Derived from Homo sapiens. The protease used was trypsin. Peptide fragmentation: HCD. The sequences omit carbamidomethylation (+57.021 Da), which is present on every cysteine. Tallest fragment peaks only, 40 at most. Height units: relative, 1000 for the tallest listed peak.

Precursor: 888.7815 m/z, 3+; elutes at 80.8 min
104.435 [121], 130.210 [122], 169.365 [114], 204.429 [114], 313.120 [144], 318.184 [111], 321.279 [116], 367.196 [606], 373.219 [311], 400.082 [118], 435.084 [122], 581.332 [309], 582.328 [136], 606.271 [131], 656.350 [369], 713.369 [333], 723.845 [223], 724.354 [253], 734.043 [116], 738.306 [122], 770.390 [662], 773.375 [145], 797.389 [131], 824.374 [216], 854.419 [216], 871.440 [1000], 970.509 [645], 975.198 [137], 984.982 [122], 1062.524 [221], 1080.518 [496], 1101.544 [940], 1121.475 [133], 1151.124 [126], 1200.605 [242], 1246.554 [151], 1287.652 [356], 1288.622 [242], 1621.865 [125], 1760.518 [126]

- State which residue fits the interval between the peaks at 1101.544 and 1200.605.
  The distance between the peaks is 99.061, which fits the residue mass of valine (V), 99.068.

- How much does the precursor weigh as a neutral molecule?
  It is 2663.323 Da, since (m/z − 1.00728) × 3 gives that value.

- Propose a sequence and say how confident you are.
  - [Acetyl]-LTGPGLSEGPEPSISVMVTGGPWPTR (prob. 0.99)

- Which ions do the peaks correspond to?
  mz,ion
373.219,y3
581.332,b6
656.350,y5
713.369,y6
770.390,y7
797.389,b8
854.419,b9
871.440,y8
970.509,y9
1062.524,b11-H2O
1080.518,b11
1101.544,y10
1200.605,y11
1287.652,y12

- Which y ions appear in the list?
  y3, y5, y6, y7, y8, y9, y10, y11 and y12.